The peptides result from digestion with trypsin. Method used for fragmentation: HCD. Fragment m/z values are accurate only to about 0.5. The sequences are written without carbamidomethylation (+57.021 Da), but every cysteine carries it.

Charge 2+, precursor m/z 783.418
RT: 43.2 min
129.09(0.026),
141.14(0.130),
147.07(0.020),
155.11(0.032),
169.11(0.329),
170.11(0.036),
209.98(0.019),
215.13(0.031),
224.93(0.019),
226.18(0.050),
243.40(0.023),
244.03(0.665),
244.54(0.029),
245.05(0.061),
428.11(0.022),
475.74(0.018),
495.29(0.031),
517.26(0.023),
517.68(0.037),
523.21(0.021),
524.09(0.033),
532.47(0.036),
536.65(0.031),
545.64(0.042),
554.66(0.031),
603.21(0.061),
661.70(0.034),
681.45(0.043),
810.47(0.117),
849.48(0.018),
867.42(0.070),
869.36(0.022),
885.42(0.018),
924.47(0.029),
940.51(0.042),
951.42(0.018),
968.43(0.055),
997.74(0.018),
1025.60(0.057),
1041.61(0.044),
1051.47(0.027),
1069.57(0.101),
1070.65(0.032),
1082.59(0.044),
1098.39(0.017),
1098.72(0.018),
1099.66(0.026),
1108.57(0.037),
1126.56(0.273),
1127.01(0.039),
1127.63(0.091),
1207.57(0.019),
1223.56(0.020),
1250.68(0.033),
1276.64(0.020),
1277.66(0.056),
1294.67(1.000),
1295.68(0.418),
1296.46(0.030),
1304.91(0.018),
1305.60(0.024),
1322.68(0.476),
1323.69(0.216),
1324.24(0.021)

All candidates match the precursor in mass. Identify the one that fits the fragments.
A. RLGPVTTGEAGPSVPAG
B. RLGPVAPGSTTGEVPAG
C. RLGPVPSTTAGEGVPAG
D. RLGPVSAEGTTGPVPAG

D, peptide RLGPVSAEGTTGPVPAG. Matches (b and y ions) = 7 for A, 7 for B, 7 for C and 14 for D.

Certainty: 99%
Fragment matches: a14 = 1294.67 | y3 = 244.03 | b14 = 1322.68 | b12 = 1126.56 | b14 isotope = 1323.69 | b8 = 810.47 | b11 = 1069.57 | y12-H2O = 1025.60 | b10 = 968.43 | y3-H2O = 226.18 | a11 = 1041.61 | b7 = 681.45 | a10 = 940.51 | b12-H2O = 1108.57 | b11 isotope = 1070.65 | a5 = 495.29 | b11-H2O = 1051.47 | b14-NH3 = 1305.60 | b5 = 523.21 | y2 = 147.07 | b13 = 1223.56 | y10 = 885.42 | b9-H2O = 849.48 | b10-NH3 = 951.42